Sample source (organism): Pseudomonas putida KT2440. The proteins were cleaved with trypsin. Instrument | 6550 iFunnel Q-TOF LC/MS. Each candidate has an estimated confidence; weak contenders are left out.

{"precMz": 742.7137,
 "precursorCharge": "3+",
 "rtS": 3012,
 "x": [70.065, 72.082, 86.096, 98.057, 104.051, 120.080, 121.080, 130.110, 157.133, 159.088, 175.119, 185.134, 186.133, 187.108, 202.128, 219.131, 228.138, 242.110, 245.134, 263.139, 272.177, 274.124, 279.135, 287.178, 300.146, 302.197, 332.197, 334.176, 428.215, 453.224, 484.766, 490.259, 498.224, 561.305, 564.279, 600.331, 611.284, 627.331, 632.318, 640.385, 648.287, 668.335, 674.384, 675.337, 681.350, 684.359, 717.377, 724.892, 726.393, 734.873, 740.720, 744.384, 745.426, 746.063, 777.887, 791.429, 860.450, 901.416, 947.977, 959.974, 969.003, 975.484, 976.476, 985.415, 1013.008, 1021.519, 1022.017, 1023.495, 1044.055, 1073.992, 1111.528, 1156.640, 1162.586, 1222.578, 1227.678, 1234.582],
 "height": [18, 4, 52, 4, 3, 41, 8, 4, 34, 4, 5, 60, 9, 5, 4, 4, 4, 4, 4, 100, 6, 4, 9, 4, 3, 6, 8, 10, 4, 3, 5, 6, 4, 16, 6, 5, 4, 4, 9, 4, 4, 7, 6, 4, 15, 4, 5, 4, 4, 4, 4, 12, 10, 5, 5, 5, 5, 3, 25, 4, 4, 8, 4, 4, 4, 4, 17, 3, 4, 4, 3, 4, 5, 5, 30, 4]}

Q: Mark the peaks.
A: 175.119 = y1 +R | 490.259 = y4 +SVE | 561.305 = y5 +A | 674.384 = y6 +I | 745.426 = y7 +A | 860.450 = y8 +D | 975.484 = y9 +D | 734.873 = y14++ | 791.429 = y15++ +L | 947.977 = y18++ +PSE | 1021.519 = y19++ +F | 681.350 = y19+++ | 332.197 = b3 +ALF | 1013.008 = y19-NH3++ | 157.133 = a2 | 564.279 = int PSELH | 70.065 = immonium P | 72.082 = immonium V | 86.096 = immonium L/I | 120.080 = immonium F

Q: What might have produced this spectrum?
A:
- ALFPSELHGISVDDAIASVER, 0.99